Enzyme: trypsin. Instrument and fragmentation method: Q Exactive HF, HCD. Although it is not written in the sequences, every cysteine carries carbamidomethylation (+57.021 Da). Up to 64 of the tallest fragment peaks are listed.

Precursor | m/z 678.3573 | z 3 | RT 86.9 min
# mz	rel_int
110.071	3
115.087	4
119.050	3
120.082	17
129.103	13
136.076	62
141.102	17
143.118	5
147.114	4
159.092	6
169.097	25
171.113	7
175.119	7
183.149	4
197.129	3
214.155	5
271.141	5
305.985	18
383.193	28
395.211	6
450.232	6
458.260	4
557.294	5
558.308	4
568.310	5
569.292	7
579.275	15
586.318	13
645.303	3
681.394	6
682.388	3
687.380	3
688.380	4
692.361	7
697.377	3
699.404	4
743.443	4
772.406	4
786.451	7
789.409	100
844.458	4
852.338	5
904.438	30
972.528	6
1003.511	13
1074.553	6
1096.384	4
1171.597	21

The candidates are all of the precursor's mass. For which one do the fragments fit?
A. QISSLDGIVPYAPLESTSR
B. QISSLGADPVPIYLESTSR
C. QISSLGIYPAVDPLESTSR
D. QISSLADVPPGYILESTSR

C; QISSLGIYPAVDPLESTSR.

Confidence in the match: 99%
Peak identities:
m/z 136.076: immonium Y
m/z 141.102: internal PA-CO
m/z 143.118: internal LG-CO
m/z 169.097: internal PA
m/z 171.113: internal LG
m/z 175.119: y1
m/z 214.155: a2
m/z 383.193: internal PAVD
m/z 395.211: y7^2
m/z 450.232: y4
m/z 568.310: b6-H2O
m/z 569.292: b6-NH3
m/z 579.275: y5
m/z 586.318: b6
m/z 681.394: b7-H2O
m/z 682.388: b7-NH3
m/z 692.361: y6
m/z 699.404: b7
m/z 789.409: y7
m/z 844.458: b8-H2O
m/z 904.438: y8
m/z 1003.511: y9
m/z 1074.553: y10
m/z 1171.597: y11